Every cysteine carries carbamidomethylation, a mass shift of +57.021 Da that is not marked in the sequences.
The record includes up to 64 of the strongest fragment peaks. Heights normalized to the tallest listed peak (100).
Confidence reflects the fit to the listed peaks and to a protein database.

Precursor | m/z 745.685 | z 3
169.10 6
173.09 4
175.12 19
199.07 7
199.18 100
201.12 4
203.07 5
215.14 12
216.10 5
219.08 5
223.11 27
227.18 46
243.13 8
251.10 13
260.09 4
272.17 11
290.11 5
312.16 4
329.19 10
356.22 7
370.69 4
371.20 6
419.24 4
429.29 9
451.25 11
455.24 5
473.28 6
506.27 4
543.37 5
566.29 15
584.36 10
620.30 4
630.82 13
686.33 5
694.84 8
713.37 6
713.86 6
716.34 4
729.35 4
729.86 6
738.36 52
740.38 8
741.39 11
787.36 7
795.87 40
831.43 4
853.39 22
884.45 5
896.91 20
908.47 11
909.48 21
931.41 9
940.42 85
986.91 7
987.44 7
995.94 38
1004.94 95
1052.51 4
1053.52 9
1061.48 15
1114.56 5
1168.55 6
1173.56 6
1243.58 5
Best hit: LLESSDDSQETESTEVRGPR, 0.99
Modified residues: none
Calculated monoisotopic mass: 2234.0299 Da
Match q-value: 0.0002
Protein: ATP-dependent RNA helicase (CELE_F55F8.2, P91340)
Protein's organism: Caenorhabditis elegans
Measured neutral mass: 2234.033 Da
Order taken from the database: T11-E12, S13-E15, V16-R17
Fragment assignments: y1 at 175.12, a2 at 199.18, int(SD) at 203.07, int(LE-CO) at 215.14, int(SQ) at 216.10, b2 at 227.18, int(LE) at 243.13, y2 at 272.17, y3 at 329.19, b3 at 356.22, y8++ at 451.25, y10++ at 566.29, y5 at 584.36, y11++ at 630.82, y12-NH3++ at 686.33, y12++ at 694.84, y13-H2O++ at 729.35, y13-H2O++ M+1 at 729.86, y13++ at 738.36, y14-NH3++ at 787.36, y14++ at 795.87, y15++ at 853.39, y8-NH3 at 884.45, y16++ at 896.91, y17-H2O++ at 931.41, y17++ at 940.42, y18-H2O++ at 995.94, y18++ at 1004.94, y19++ at 1061.48
Likely interfering peptide: SYADGSPAPHSFPR (2+), giving b2 at 251.10, y3 at 419.24, y4 at 506.27, y6 at 740.38, y8 at 908.47

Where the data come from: Species listed for the study: Caenorhabditis elegans and Homo sapiens. The protease used was trypsin. For these measurements the instrument was Q Exactive HF and fragmentation was done by HCD.